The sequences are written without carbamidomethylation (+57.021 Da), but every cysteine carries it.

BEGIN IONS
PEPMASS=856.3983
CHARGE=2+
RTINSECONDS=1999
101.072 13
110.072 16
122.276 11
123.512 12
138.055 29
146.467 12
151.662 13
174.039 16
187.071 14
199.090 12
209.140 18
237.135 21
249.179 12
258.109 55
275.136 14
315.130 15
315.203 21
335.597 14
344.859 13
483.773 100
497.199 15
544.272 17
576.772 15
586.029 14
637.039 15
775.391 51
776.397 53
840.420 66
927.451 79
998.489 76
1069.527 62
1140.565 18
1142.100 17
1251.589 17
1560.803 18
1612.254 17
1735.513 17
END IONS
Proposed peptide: GEQEQAAASGPAAGGDAPK [0.99]
Mods: none; Monoisotopic mass: 1710.7809 Da; Intensity explained: 40%; Bond coverage: 9 of 18; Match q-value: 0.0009; From protein: Brain abundant membrane attached signal protein 1 (BASP1, A0A5F5PF14); Residues: 111-129; Species: Equus caballus; Precursor neutral mass: 1710.782 Da; Cleavage: one end was not made by the enzyme
Fragment ions: y11 (927.451); y12 (998.489); y10 (840.420); y13 (1069.527); y3 (315.203); y14 (1140.565); y6 (544.272); y15-NH3 (1251.589); b3 (315.130); b2 (187.071); Imm-Q (101.072)

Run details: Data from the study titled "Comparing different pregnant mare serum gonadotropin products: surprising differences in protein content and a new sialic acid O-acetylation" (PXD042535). This one is from Equus caballus. Protease: trypsin. The peptides were measured on Q Exactive.